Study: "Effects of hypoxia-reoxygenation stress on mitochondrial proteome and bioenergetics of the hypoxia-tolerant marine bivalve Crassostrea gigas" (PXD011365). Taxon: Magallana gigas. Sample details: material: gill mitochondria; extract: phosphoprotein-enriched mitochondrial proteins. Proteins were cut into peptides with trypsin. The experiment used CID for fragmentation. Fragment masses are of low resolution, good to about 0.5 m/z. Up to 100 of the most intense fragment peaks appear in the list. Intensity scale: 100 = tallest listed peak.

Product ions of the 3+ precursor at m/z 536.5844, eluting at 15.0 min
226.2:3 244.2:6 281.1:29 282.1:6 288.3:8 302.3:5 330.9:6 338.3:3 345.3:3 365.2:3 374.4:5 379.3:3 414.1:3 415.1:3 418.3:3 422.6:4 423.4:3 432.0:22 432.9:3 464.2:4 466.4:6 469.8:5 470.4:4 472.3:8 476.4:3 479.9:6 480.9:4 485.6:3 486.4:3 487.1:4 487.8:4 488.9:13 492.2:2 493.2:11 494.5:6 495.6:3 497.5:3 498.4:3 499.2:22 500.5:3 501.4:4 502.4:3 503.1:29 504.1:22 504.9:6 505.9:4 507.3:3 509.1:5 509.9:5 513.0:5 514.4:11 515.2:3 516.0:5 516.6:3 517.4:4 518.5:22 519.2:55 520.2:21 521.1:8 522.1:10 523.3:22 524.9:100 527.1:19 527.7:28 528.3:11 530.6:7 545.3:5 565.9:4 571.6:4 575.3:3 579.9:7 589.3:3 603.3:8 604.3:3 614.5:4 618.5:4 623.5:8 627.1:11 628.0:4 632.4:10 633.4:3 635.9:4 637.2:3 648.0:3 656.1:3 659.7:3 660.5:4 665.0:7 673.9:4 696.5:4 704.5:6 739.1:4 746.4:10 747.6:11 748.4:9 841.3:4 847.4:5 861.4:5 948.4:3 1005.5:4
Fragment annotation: y2 +PK = 244.2, y3 +T = 345.3, y5 +IS = 545.3, y7 +NS = 746.4, y8 +D = 861.4, y10 +GS = 1005.5, y10++ = 503.1, y14+++ = 499.2, b3 +(ac)-ASH = 338.3, b5 +QH = 603.3, b9++ = 488.9, b10-H2O++ = 523.3, y6 or b12++ = 632.4, y14++ or b7 = 747.6, b5 13C = 604.3
Putative peptide: (ac)-ASHQHGSDNSISTPK - confident
Chemical formula: C65H102N22O26
Calculated mass: 1606.7336 Da
Matched intensity: 18%
Backbone bonds with an ion: 9 of 14
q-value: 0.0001
Residues the ladder does not order: S2-H3, Q4-H5, G6-S7, I11-S12, P14-K15